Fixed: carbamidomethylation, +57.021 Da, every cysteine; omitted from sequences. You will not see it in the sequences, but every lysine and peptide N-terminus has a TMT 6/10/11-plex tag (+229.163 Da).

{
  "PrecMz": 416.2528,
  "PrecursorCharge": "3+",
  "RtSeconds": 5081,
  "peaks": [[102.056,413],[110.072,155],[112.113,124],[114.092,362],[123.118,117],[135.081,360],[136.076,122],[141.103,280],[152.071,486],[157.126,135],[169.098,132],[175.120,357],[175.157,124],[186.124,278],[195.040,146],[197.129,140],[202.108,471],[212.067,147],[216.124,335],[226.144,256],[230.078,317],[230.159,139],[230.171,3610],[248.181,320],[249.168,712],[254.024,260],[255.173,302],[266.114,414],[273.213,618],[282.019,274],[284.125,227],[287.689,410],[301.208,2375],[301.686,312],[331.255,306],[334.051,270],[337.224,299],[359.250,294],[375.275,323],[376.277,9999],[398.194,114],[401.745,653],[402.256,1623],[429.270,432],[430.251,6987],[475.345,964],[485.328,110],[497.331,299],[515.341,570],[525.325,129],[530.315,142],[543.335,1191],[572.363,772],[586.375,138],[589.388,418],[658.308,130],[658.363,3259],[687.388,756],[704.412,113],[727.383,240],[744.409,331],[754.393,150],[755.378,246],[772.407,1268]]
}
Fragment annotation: [(102.056, "imm. E"), (230.078, "DN internal"), (230.171, "whole tag"), (273.213, "a1"), (301.208, "b1"), (359.250, "y1-NH3"), (376.277, "y1"), (402.256, "a2"), (430.251, "b2"), (475.345, "y2"), (515.341, "a3"), (525.325, "b3-H2O"), (543.335, "b3"), (572.363, "y3-NH3"), (589.388, "y3"), (658.363, "b4"), (687.388, "y4-NH3"), (704.412, "y4"), (744.409, "a5"), (754.393, "b5-H2O"), (755.378, "b5-NH3"), (772.407, "b5")]
Candidate sequences: {"AEIDNVK": "99%"}
PTMs: only the fixed ones; Chemical formula: C49[13C]8H97N11[15N]2O17; Calculated monoisotopic mass: 1245.7334 Da; Error: +2.5 ppm; Protein: Keratin, type II cytoskeletal 5 (KRT5, P13647); Observed mass: 1245.737 Da; Order not fixed by the main ion series: none

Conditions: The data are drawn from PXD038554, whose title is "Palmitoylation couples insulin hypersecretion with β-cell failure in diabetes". The sample was sourced from Mus musculus. Recorded for this sample: material: pancreatic islets; extract: acyl-RAC palmitoylated protein enrichment. The digesting enzyme was trypsin. Tandem mass spectra were obtained on Q Exactive HF.